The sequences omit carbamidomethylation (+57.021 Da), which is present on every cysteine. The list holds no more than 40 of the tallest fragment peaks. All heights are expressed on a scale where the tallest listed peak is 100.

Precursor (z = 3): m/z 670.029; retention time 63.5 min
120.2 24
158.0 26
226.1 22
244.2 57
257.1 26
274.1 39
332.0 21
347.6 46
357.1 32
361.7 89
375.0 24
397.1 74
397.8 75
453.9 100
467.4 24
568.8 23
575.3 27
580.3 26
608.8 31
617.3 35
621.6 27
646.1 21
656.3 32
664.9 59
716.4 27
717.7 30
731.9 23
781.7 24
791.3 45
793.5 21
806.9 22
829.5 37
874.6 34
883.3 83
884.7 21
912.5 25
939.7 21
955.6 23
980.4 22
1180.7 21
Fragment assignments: 244.2 y2 +PK; 357.1 y3 +L; 656.3 y6 +LDA; 955.6 y9 +GNQ; 608.8 y11++ +LF; 717.7 y13++ +FA; 575.3 b5; 361.7 b6++ +F; 793.5 b7 +A; 397.1 b7++; 453.9 b8++ +L; 791.3 b14++; 621.6 b17+++ +ALP; 226.1 b2-H2O or y2-H2O; 883.3 y16++ or b16++; 120.2 F immonium
Peptide: SRPPHFALFGNQLDALPK 99%
Modifications: none; Molecular formula: C93H142N26O24; Theoretical neutral mass: 2007.0690 Da; Protein: GTPase Der (engA, A0A1S1P018); Location: 394-411; Observed mass: 2007.065 Da

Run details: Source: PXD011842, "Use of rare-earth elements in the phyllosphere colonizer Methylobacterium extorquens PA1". The sample was obtained from Methylorubrum extorquens PA1. Conditions of this sample: strain: PA1; material: bacterial cells. Peptides were produced with trypsin as the protease. Setup: Orbitrap Fusion, HCD. Low-resolution MS/MS; allow 0.5 m/z on fragment masses.